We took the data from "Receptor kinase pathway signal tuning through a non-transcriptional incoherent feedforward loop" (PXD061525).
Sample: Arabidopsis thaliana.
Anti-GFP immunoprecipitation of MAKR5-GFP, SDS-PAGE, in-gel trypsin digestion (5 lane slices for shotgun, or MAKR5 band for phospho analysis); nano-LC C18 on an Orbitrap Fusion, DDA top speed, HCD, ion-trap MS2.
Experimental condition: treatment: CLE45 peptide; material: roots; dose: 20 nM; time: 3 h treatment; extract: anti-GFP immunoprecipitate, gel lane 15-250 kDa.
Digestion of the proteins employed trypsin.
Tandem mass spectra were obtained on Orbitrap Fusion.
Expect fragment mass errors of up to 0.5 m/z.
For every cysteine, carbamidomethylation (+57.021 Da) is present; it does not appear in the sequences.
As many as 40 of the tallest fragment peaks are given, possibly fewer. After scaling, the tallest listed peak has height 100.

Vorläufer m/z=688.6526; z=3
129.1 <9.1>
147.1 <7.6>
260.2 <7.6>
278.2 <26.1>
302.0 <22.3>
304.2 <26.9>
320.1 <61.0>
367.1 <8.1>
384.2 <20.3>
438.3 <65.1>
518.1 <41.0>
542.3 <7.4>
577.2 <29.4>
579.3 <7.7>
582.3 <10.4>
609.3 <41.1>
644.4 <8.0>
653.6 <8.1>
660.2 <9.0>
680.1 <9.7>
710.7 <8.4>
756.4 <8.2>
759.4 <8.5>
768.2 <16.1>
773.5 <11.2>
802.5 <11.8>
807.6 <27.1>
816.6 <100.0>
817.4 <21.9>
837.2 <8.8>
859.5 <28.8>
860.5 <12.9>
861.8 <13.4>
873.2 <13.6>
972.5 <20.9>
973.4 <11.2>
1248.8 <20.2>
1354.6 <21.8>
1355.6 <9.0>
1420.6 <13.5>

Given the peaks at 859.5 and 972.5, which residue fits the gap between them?
Here the gap is 113.0, a match for leucine or isoleucine (L/I) with its residue mass of 113.1.

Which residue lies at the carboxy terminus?
K, that is, lysine.

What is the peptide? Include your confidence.
1) DGM(+15.99)LPNGDFELGPKPSDMK (near certain, 99%)

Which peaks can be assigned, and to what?
y15++ = 816.6, b3 = 320.1, y5 = 577.2, y8 = 859.5, y15-H2O++ = 807.6, y2 = 278.2, b3-H2O = 302.0, y9 = 972.5, y11 = 1248.8, y14++ = 768.2, y16++ = 873.2, y13 = 1420.6, y8 iso1 = 860.5, y7 = 802.5, y9 iso1 = 973.4, y16+++ = 582.3, b13++ = 680.1, y1-H2O = 129.1, y13++ = 710.7, b6 = 644.4, y2-H2O = 260.2, y1 = 147.1, y10-H2O++ = 542.3

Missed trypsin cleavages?
No, none.

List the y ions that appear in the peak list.
y1, y2, y5, y7, y8, y9, y11, y13, y14, y15 and y16.

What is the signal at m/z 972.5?
m/z: 972.5 | Ion: y9 | Description: the last 9 residues (LGPKPSDMK), charge 1+

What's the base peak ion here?
The peak at m/z 816.6 is the ion y15++, which here means the last 15 residues (PNGDFELGPKPSDMK), charge 2+.